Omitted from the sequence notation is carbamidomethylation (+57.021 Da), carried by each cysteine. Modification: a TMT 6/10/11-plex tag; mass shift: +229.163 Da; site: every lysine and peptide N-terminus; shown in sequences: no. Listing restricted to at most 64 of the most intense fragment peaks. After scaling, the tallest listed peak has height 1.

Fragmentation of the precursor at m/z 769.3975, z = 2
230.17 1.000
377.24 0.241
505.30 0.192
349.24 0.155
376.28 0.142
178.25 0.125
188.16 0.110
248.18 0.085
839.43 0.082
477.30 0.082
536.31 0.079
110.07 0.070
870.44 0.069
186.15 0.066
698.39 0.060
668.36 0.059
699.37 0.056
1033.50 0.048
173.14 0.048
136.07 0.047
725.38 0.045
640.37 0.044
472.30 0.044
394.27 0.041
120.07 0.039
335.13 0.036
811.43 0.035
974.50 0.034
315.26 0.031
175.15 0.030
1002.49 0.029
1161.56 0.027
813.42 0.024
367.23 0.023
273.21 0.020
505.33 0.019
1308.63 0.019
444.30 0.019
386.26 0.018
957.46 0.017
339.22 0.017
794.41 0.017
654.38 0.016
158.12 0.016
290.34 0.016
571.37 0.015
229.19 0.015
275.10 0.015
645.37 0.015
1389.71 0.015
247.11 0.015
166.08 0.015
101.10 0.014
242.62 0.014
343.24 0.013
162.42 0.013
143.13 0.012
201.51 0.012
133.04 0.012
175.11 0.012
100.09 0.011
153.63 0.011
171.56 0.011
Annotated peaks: y1+ +K = 376.28 | y2+ +C = 536.31 | y3+ +Y = 699.37 | y4+ +N = 813.42 | y5+ +G = 870.44 | y6+ +Y = 1033.50 | y7+ +Q = 1161.56 | b1+ +F = 377.24 | b2+ +Q = 505.30 | b3+ +Y = 668.36 | b4+ +G = 725.38 | b5+ +N = 839.43 | b6+ +Y = 1002.49 | a1+ = 349.24 | a2+ = 477.30 | a3+ = 640.37 | a5+ = 811.43 | a6+ = 974.50 | int(YGN) = 335.13 | tag ion = 230.17
Assignment: FQYGNYCK - confident
Modifications: only the fixed ones | Intensity explained: 66% | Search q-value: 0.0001 | Protein: 7SK snRNA methylphosphate capping enzyme (MEPCE, Q7L2J0) | Position in protein: 413-420 | Observed mass: 1536.780 Da

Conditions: Sample source (organism): Homo sapiens. The sample: material: secretome (cell culture supernatant). Peptides were generated by digestion with trypsin. Instrument | Q Exactive.